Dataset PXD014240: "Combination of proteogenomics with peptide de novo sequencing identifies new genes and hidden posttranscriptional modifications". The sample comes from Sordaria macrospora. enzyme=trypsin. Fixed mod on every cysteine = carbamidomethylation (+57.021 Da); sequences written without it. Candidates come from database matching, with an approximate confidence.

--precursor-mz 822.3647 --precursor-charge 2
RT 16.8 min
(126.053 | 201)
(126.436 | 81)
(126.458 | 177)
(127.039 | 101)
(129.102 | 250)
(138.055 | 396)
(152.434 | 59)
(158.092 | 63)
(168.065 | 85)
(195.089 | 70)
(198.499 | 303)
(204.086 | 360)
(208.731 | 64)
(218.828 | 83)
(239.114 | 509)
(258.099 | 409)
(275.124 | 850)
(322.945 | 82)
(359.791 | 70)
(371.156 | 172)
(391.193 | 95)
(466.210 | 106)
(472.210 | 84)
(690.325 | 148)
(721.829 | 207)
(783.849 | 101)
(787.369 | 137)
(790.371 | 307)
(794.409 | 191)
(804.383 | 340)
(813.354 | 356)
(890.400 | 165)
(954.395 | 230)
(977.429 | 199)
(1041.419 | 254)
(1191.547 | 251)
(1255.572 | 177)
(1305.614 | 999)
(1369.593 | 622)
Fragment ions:
466.210  y4
954.395  y8
1041.419  y9
1255.572  y11
1369.593  y12
275.124  b2
690.325  b6
158.092  y1-NH3
890.400  y8-CH4SO
977.429  y9-CH4SO
371.156  b3-H2O
472.210  b4-H2O
813.354  prec-H2O^2
Likeliest peptide: HHNTLSPFEDSM[+15.9949]GR
Confidence: high
Mods: oxidation on M12 | Theoretical neutral mass: 1642.7158 Da | Precursor error: -0.6 ppm | Intensity explained: 37% | Bond coverage: 5 of 13